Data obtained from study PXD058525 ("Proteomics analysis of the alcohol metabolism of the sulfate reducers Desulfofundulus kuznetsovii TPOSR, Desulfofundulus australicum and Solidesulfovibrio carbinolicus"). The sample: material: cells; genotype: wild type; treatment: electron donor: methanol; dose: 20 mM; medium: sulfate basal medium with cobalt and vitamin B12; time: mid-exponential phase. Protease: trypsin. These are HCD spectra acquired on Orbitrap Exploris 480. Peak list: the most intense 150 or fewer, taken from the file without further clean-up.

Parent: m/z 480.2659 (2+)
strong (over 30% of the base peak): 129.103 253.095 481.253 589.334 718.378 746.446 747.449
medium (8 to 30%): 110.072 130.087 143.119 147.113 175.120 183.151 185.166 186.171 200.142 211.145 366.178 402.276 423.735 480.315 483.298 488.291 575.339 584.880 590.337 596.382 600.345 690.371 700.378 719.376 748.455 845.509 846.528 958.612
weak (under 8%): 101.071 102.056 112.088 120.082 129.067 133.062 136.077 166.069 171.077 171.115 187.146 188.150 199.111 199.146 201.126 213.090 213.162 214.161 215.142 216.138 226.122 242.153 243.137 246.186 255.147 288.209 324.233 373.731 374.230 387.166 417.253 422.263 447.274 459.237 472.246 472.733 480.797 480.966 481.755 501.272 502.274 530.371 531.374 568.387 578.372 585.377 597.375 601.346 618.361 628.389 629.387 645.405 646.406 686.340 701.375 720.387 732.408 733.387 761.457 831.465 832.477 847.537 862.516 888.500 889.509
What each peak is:
175.120: y1 +R
288.209: y2 +L
417.253: y3 +E
488.291: y4 +A
589.334: y5 +T
718.378: y6 +E
831.465: y7 +L
888.500: y8 +G
129.067: b2 +AG
242.153: b3 +L
472.246: b5 +ET
700.378: y6-H2O
101.071: a2
214.161: a3
102.056: immonium E
112.088: immonium R-NH3
590.337: y5 13C
719.376: y6 13C
889.509: y8 13C
Likeliest peptide: AGLETAELR
Match probability: 99%
Molecular formula: C40H70N12O15; Calculated monoisotopic mass: 958.5084 Da; Precursor error: +9.3 ppm; Intensity explained: 19%; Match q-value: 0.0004; Protein match: TolC family protein (C3Y92_03615, A0A4P6HMP2); Position in protein: 221-229; Precursor neutral mass: 958.517 Da; Order not shown by the fragments: none